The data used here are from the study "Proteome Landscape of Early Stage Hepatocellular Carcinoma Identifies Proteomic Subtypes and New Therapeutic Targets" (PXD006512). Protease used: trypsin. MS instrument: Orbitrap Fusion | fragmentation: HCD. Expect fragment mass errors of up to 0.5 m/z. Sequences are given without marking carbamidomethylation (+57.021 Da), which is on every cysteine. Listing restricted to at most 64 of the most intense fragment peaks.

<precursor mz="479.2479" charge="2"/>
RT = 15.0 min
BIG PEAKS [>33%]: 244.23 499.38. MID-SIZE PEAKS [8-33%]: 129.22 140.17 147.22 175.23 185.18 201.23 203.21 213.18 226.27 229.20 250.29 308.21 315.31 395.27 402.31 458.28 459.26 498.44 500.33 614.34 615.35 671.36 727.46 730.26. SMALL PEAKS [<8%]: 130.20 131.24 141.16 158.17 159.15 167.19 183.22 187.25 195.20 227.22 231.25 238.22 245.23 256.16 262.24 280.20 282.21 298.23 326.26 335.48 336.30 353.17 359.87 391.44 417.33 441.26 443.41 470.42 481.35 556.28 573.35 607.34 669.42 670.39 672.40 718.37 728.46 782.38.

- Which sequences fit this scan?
  1. ETLDPSAPK [firm, 99%]

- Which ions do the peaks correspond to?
  y1-H2O: 129.22
y1: 147.22
a2: 203.21
b2-H2O: 213.18
y2-H2O: 226.27
b2: 231.25
y2: 244.23
y5^2: 250.29
y3-NH3: 298.23
y3: 315.31
b3-H2O: 326.26
y4: 402.31
b4-H2O: 441.26
y5-H2O: 481.35
y5: 499.38
y5 13C: 500.33
b5: 556.28
y6: 614.34
y6 13C: 615.35
y7: 727.46
y7 13C: 728.46

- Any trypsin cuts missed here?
  No missed sites.

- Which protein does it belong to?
  Cytochrome P450 2B6 (CYP2B6, P20813), residues 254 to 262.

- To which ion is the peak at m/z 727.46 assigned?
  Ion y7 is the peak at m/z 727.46: the last 7 residues (LDPSAPK), charge 1+.